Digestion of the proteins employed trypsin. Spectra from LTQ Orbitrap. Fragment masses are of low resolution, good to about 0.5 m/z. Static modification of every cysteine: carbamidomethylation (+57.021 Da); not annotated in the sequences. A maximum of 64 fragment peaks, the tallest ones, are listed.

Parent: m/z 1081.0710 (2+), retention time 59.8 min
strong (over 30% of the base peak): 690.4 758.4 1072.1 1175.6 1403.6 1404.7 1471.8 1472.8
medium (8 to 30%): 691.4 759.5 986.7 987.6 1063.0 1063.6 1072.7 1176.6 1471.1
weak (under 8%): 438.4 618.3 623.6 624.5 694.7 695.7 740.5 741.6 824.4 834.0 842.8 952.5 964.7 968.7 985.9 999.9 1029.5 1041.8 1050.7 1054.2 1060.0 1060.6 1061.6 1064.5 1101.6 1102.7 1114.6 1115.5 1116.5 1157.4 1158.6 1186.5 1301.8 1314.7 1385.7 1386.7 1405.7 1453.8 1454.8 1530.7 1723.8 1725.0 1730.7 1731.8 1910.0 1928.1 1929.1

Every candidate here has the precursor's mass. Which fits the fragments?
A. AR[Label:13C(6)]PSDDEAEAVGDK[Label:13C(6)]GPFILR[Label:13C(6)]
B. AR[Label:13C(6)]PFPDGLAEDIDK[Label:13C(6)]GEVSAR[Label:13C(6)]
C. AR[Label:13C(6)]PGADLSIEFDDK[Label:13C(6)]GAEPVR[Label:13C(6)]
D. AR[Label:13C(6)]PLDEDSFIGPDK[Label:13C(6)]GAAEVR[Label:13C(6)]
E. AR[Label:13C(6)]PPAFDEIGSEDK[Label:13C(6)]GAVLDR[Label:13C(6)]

B - AR[Label:13C(6)]PFPDGLAEDIDK[Label:13C(6)]GEVSAR[Label:13C(6)].

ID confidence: secure, 99%
Interpreted peaks:
* 438.4 = y4
* 624.5 = y6
* 690.4 = b6
* 691.4 = b6 M+1
* 740.5 = y7-H2O
* 758.4 = y7
* 759.5 = y7 M+1
* 964.7 = y18++
* 968.7 = y9-H2O
* 986.7 = y9
* 987.6 = y9 M+1
* 1060.6 = b10
* 1061.6 = b10 M+1
* 1072.1 = precursor-H2O++
* 1101.6 = y10
* 1102.7 = y10 M+1
* 1175.6 = b11
* 1176.6 = b11 M+1
* 1301.8 = y12
* 1385.7 = b13-H2O
* 1403.6 = b13
* 1404.7 = b13 M+1
* 1453.8 = y14-H2O
* 1454.8 = y14-NH3
* 1471.8 = y14
* 1472.8 = y14 M+1
* 1723.8 = b16
* 1725.0 = b16 M+1
* 1928.1 = y18
* 1929.1 = y18 M+1